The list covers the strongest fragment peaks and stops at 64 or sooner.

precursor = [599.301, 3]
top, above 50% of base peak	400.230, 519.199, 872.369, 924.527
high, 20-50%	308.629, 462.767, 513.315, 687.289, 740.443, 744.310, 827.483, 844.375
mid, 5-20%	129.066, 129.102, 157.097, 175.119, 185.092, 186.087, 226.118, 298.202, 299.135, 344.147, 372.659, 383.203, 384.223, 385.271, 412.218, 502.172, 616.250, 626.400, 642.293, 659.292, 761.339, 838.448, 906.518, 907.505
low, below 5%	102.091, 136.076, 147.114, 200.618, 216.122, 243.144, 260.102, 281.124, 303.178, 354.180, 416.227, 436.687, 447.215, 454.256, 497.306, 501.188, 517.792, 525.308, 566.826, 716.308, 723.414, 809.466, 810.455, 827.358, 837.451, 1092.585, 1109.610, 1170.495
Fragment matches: y1 175.119, y2 303.178, y3 400.230, y3(2+) 200.618, y4 513.315, y5 626.400, y6 740.443, y8 924.527, y8(2+) 462.767, y10 1109.610, b4 519.199, b4(2+) 260.102, b5 616.250, b5(2+) 308.629, b6 687.289, b6(2+) 344.147, b7 744.310, b7(2+) 372.659, b8 872.369, b8(2+) 436.687, b11 1170.495, b12(2+) 642.293, y3-NH3 383.203, y6-NH3 723.414, y7-H2O 809.466, y7-NH3 810.455, y8-H2O 906.518, y8-NH3 907.505, y8-NH3(2+) 454.256, y9-H2O(2+) 517.792, y10-NH3 1092.585, b4-H2O 501.188, b4-NH3 502.172, a6 659.292, a8 844.375, AG internal 129.066, PS-CO internal 157.097, PS internal 185.092, GQ internal 186.087, QP internal 226.118, PSN-H2O internal 281.124, PSN internal 299.135, PAGQ internal 354.180, PSNL internal 412.218
Ranked matches:
  RC[+57.0215]SDPAGQPSNLLPQR [99%]
Monoisotopic mass: 1794.8795 Da | Explained intensity: 86% | Cleavages seen: 11 of 15 | Precursor neutral mass: 1794.881 Da | Order not fixed by the main ion series: R1-D4, P9-S10

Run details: Sample details: run type: standard. How were the ions fragmented? By HCD. Material: synthetic peptides.